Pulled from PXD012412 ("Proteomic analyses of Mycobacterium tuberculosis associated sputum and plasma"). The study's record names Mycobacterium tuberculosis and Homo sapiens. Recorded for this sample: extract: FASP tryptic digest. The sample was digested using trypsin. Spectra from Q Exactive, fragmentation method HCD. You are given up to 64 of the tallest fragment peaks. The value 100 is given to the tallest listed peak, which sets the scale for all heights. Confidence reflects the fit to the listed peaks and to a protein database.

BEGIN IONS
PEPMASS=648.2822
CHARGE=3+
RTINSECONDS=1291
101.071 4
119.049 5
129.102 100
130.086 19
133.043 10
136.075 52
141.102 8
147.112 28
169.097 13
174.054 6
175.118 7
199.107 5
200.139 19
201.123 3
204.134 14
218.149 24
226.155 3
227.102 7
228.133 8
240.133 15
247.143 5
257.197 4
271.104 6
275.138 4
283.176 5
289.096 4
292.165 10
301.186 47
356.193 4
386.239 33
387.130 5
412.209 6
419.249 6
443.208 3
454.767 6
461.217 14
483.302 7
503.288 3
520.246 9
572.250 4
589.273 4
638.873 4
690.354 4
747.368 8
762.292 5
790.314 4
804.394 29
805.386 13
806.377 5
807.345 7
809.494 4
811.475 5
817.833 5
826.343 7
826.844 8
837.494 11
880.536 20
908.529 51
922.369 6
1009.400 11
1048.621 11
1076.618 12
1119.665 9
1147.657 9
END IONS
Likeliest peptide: YKKPEC(+57.02)QSDW(+31.99)QC(+57.02)PGK
Assignment confidence: 90%
Modifications: carbamidomethylation on C6, dioxidation on W10 and carbamidomethylation on C12 | Formula: C82H123N23O28S2 | Precursor mass error: -5.2 ppm | Matched intensity: 48% | Protein's organism: Homo sapiens | Observed mass: 1941.825 Da | Order taken from the database: Y1-K2, P4-C6
Labelled peaks: 101.071 [immonium Q], 129.102 [y1-18], 130.086 [y1-17], 133.043 [immonium C(cam)], 136.075 [immonium Y], 147.112 [y1], 204.134 [y2], 275.138 [b2-17], 283.176 [y3-18], 292.165 [b2], 301.186 [y3], 387.130 [PEC(+57.02) internal], 443.208 [y4-18], 461.217 [y4], 572.250 [y5-17], 589.273 [y5], 762.292 [y12^2], 790.314 [y6-17], 806.377 [b6], 807.345 [y6], 817.833 [y13-17^2], 826.343 [y13^2], 826.844 [y13^2 M+1], 922.369 [y7], 1009.400 [y8]